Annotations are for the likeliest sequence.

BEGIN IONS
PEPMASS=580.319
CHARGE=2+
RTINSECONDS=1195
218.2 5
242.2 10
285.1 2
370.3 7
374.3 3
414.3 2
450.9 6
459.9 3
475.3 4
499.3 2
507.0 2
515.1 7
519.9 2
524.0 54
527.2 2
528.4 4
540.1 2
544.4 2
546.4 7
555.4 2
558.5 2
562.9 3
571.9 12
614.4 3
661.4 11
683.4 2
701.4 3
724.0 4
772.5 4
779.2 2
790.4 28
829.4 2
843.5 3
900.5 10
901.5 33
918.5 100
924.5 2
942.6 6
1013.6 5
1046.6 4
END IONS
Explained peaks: 218.2 = y2 +AK, 374.3 = y4 +GV, 475.3 = y5 +T, 546.4 = y6 +A, 661.4 = y7 +D, 790.4 = y8 +E, 918.5 = y9 +Q, 459.9 = y9++, 1046.6 = y10 +K, 524.0 = y10++, 242.2 = b2 +IK, 370.3 = b3 +Q, 499.3 = b4 +E, 614.4 = b5 +D, 843.5 = b8 +ATG, 942.6 = b9 +V, 1013.6 = b10 +A, 528.4 = y6-H2O, 772.5 = y8-H2O, 900.5 = y9-H2O, 901.5 = y9-NH3, 924.5 = b9-H2O
Top hit: IKQEDATGVAK [99%]
PTMs: none | Molecular formula: C49H86N14O18 | Theoretical neutral mass: 1158.6245 Da | Intensity explained: 84% | Neutral mass: 1158.623 Da

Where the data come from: Conditions of this sample: run type: fraction series; organism: Candidatus Nanohaloarchaeum antarcticus with Halorubrum lacusprofundi (enrichment co-culture); material: cells (whole cell protein extract); extract: SDS-PAGE gel slice, in-gel trypsin digest; fraction: gel slice 52-95 kDa. The digesting enzyme was trypsin. Spectra were acquired on Orbitrap Fusion Lumos. The fragment scans are low resolution (about ±0.5 m/z).